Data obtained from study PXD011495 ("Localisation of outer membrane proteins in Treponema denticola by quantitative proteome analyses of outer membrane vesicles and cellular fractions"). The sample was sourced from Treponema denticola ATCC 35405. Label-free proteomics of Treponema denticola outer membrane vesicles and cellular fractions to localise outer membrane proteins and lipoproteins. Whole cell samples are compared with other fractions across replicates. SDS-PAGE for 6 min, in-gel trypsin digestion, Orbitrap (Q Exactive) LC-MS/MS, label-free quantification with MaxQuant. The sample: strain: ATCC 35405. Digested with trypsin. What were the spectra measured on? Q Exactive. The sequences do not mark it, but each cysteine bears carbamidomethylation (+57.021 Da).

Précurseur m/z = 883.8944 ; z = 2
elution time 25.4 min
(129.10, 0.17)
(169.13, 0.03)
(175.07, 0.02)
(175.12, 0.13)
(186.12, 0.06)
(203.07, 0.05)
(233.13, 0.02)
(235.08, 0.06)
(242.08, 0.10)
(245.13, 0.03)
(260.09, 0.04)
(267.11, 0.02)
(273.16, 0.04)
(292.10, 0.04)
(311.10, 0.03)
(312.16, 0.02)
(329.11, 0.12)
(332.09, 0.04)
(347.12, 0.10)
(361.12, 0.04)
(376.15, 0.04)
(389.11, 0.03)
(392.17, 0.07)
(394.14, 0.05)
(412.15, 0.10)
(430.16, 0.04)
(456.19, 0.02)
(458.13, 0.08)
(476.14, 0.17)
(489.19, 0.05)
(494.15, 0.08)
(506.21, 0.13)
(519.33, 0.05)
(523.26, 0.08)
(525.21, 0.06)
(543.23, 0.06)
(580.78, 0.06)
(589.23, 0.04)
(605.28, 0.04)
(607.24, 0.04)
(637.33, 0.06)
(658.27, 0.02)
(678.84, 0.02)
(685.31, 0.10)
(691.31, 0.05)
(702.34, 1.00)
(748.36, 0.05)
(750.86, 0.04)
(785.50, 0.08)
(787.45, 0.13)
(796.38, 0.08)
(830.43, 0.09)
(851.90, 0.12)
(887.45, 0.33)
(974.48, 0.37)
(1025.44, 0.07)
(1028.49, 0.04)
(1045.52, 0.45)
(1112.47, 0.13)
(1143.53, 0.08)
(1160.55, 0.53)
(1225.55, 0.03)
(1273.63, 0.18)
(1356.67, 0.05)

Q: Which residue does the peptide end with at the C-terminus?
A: R (arginine).

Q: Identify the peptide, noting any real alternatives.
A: DSGSM[Oxidation]IDASGKPVNGCR
Chance of being right: 0.99
Runners-up: n/a

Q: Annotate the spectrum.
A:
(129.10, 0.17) n/a
(169.13, 0.03) n/a
(175.07, 0.02) a2
(175.12, 0.13) y1
(186.12, 0.06) GK internal
(203.07, 0.05) b2
(233.13, 0.02) n/a
(235.08, 0.06) SM[Oxidation] internal
(242.08, 0.10) b3-H2O
(245.13, 0.03) n/a
(260.09, 0.04) b3
(267.11, 0.02) n/a
(273.16, 0.04) SGK internal
(292.10, 0.04) GSM[Oxidation] internal
(311.10, 0.03) n/a
(312.16, 0.02) n/a
(329.11, 0.12) b4-H2O
(332.09, 0.04) n/a
(347.12, 0.10) b4
(361.12, 0.04) n/a
(376.15, 0.04) M[Oxidation]ID internal
(389.11, 0.03) n/a
(392.17, 0.07) y3
(394.14, 0.05) n/a
(412.15, 0.10) n/a
(430.16, 0.04) b5-CH4SO
(456.19, 0.02) n/a
(458.13, 0.08) n/a
(476.14, 0.17) b5-H2O
(489.19, 0.05) y4-NH3
(494.15, 0.08) b5
(506.21, 0.13) y4
(519.33, 0.05) n/a
(523.26, 0.08) y10^2
(525.21, 0.06) n/a
(543.23, 0.06) n/a
(580.78, 0.06) y11^2
(589.23, 0.04) b6-H2O
(605.28, 0.04) y5
(607.24, 0.04) b6
(637.33, 0.06) y12^2
(658.27, 0.02) b7-CH4SO
(678.84, 0.02) n/a
(685.31, 0.10) y6-NH3
(691.31, 0.05) n/a
(702.34, 1.00) y6
(748.36, 0.05) n/a
(750.86, 0.04) n/a
(785.50, 0.08) n/a
(787.45, 0.13) n/a
(796.38, 0.08) n/a
(830.43, 0.09) y7
(851.90, 0.12) parent-CH4SO^2
(887.45, 0.33) y8
(974.48, 0.37) y9
(1025.44, 0.07) n/a
(1028.49, 0.04) y10-NH3
(1045.52, 0.45) y10
(1112.47, 0.13) n/a
(1143.53, 0.08) y11-NH3
(1160.55, 0.53) y11
(1225.55, 0.03) n/a
(1273.63, 0.18) y12
(1356.67, 0.05) y13-CH4SO

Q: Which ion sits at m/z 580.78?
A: You are looking at y11^2 at m/z 580.78, which corresponds to the last 11 residues (DASGKPVNGCR), charge 2+.